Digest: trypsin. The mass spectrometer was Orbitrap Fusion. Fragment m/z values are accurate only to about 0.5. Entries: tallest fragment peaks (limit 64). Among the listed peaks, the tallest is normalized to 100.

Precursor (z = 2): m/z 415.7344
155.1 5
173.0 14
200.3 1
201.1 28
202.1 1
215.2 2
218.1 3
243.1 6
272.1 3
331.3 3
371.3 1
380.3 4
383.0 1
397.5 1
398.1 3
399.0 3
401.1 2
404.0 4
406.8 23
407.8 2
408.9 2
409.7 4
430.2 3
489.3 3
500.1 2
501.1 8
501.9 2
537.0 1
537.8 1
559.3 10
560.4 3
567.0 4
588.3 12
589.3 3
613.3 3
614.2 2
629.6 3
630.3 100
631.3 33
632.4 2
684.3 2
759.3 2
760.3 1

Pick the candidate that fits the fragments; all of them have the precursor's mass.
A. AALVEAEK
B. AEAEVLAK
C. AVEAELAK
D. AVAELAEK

Choice B, AEAEVLAK. b and y ions that find a matching peak: 3 for A, 14 for B, 8 for C and 5 for D.

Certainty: near certain, 99%
Peaks accounted for: 173.0 = a2, 201.1 = b2, 218.1 = y2, 272.1 = b3, 331.3 = y3, 380.3 = y7^2+, 401.1 = b4, 406.8 = precursor-H2O^2+, 430.2 = y4, 559.3 = y5, 560.4 = y5 isotope, 613.3 = b6, 614.2 = b6 isotope, 630.3 = y6, 631.3 = y6 isotope, 684.3 = b7